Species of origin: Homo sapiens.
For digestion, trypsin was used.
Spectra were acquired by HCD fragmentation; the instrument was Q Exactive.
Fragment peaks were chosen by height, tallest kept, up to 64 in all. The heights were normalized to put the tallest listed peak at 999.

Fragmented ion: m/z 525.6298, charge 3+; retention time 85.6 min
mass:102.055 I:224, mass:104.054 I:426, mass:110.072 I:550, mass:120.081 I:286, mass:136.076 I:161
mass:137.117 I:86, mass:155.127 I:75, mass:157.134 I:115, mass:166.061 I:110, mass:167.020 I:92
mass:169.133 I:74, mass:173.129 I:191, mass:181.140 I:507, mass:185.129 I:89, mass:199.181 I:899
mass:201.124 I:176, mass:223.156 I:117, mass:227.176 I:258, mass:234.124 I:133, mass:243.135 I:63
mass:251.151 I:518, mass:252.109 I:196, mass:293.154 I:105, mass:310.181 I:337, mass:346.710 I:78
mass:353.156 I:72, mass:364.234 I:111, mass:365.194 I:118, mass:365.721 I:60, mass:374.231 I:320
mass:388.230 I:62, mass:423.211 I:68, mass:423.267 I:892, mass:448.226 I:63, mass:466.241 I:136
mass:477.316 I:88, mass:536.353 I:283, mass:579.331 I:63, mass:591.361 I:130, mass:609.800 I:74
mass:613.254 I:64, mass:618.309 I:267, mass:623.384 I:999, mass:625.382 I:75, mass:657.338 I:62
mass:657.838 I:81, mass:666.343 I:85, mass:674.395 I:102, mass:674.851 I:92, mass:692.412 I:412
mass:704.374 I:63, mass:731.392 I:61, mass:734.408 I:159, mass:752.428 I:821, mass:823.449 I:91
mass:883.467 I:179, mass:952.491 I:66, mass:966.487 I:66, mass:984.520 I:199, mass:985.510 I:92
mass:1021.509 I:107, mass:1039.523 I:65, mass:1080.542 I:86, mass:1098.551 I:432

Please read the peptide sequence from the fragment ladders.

The neutral mass calculated from the precursor m/z 525.6298 and charge 3+ is 1573.868 Da.

y fragments, read from the C-terminus, starting with one water and one proton (19.018):
y1 181.140: +162.122 = R(+6.02)
y2 310.181: +129.041 = E
y3 423.267: +113.086 = L/I
y4 536.353: +113.086 = L/I
y5 623.384: +87.031 = S
y6 752.428: +129.044 = E
y7 883.467: +131.039 = M
y8 984.520: +101.053 = T
y9 1098.551: +114.031 = N
From the end of the y ladder to the whole peptide (MH+): 476.32 = a gap (residues unknown)

b series (read from the N-terminus; start 1.007, a proton):
b2 227.176: +226.169 = a gap consistent with L/I + L/I
b4 477.316: +250.140 = perhaps H + L/I (order unknown)
b5 591.361: +114.045 = N
b6 692.412: +101.051 = T
b7 823.449: +131.037 = M
b8 952.491: +129.042 = E
b9 1039.523: +87.032 = S

These singly charged ions give only part of the sequence: [gap 226.169][gap 250.140]NTMESLLER[Label:13C(6)]. Leu and Ile weigh the same, so both are written L.

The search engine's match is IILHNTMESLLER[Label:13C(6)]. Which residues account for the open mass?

II weighs 226.168, for the gap of 226.169.
LH weighs 250.143, for the gap of 250.140.
Peptide mass: 1573.859 Da (calculated).

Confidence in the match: 0.99
Identified fragments:
| m/z | ion |
|---|---|
| 102.055 | E immonium |
| 104.054 | M immonium |
| 110.072 | H immonium |
| 173.129 | internal SL-CO |
| 181.140 | y1 |
| 199.181 | a2 |
| 201.124 | internal SL |
| 223.156 | internal LH-CO |
| 227.176 | b2 |
| 243.135 | internal LE |
| 251.151 | internal LH |
| 252.109 | internal HN |
| 293.154 | y2-NH3 |
| 310.181 | y2 |
| 346.710 | b6^2 |
| 353.156 | internal HNT |
| 364.234 | internal ILH |
| 365.194 | internal LHN |
| 423.267 | y3 |
| 466.241 | internal LHNT |
| 477.316 | b4 |
| 536.353 | y4 |
| 591.361 | b5 |
| 609.800 | y10-NH3^2 |
| 618.309 | y10^2 |
| 623.384 | y5 |
| 666.343 | y11-NH3^2 |
| 674.395 | b6-H2O |
| 674.851 | y11^2 |
| 692.412 | b6 |
| 731.392 | y12^2 |
| 734.408 | y6-H2O |
| 752.428 | y6 |
| 823.449 | b7 |
| 883.467 | y7 |
| 952.491 | b8 |
| 966.487 | y8-H2O |
| 984.520 | y8 |
| 1021.509 | b9-H2O |
| 1039.523 | b9 |
| 1080.542 | y9-H2O |
| 1098.551 | y9 |